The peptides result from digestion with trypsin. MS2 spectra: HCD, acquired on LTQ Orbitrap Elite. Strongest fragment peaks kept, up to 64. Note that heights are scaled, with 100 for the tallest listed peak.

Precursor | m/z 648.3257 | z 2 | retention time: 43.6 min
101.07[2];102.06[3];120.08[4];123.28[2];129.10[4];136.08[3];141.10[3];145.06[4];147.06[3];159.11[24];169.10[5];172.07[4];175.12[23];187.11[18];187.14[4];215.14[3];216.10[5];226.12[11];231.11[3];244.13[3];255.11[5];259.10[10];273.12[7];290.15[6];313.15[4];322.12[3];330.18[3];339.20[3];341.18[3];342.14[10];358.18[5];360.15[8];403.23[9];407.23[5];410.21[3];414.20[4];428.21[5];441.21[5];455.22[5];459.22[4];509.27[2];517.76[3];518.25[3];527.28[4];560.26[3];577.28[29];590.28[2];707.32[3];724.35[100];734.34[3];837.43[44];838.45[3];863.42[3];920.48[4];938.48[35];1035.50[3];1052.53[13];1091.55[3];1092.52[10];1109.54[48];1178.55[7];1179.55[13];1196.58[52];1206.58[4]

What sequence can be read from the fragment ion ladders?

The uncharged mass of the precursor at m/z 648.3257 (2+) is 1294.637 Da.

Beginning at water plus a proton (19.018), read the y ions from the C-terminus:
y1 175.12: +156.10 = R
y2 290.15: +115.03 = D
y3 403.23: +113.08 = L/I
y4 577.28: +174.05 = C(+71.04)
y5 724.35: +147.07 = F
y6 837.43: +113.08 = L/I
y7 938.48: +101.05 = T
y8 1052.53: +114.05 = N
y9 1109.54: +57.01 = G
y10 1196.58: +87.04 = S
Going from the last y ion to the whole peptide (MH+): 99.06 = V

b ladder (N-terminus first), start = proton (1.007):
b2 187.11: +186.10 = a gap that fits S + V (order open)
b3 244.13: +57.02 = G
b4 358.18: +114.05 = N
b5 459.22: +101.04 = T

VSGNTIFC[+71.0371]LDR matches; calculated mass 1294.634 Da. The ladders do not distinguish L from I.

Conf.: 0.99
Assigned peaks: 175.12 = y1 | 290.15 = y2 | 403.23 = y3 | 577.28 = y4 | 724.35 = y5 | 837.43 = y6 | 938.48 = y7 | 1052.53 = y8 | 1109.54 = y9 | 1196.58 = y10 | 187.11 = b2 | 244.13 = b3 | 358.18 = b4 | 459.22 = b5 | 273.12 = y2-NH3 | 707.32 = y5-NH3 | 920.48 = y7-H2O | 1035.50 = y8-NH3 | 517.76 = y8-H2O(2+) | 518.25 = y8-NH3(2+) | 1092.52 = y9-NH3 | 1179.55 = y10-NH3 | 590.28 = y10-NH3(2+) | 169.10 = b2-H2O | 226.12 = b3-H2O | 441.21 = b5-H2O | 159.11 = a2 | 330.18 = a4 | 145.06 = internal-SG | 172.07 = internal-GN | 187.14 = internal-TI-CO | 215.14 = internal-TI | 216.10 = internal-NT | 259.10 = internal-SGN | 322.12 = internal-FC[+71.0371] | 360.15 = internal-SGNT | 120.08 = immonium F